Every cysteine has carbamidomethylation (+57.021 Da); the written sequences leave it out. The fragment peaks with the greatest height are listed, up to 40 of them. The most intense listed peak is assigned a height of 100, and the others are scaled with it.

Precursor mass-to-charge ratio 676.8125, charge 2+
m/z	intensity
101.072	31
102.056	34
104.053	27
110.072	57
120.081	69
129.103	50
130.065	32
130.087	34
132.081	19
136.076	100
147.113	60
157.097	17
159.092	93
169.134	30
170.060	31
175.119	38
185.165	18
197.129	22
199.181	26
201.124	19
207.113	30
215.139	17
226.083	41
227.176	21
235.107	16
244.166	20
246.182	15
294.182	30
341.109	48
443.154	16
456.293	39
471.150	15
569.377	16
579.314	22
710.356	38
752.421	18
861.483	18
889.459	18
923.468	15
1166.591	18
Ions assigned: 147.113: y1; 294.182: y2; 579.314: y5; 710.356: y6; 923.468: y8; 129.103: y1-H2O; 130.087: y1-NH3; 226.083: b2-H2O; 341.109: b3-H2O; 102.056: a1; 104.053: imm. M; 120.081: imm. F
Peptide: ENDANVMADVFK
Probability correct: 90%
Chemical formula: C57H89N15O21S
Monoisotopic mass: 1351.6078 Da
Explained intensity: 37%
Backbone bonds with an ion: 5 of 11
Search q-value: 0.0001
Order not shown by the fragments: E1-A4, N5-V6, A8-V10

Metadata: Digestion of the proteins employed trypsin. The fragmentation method was HCD.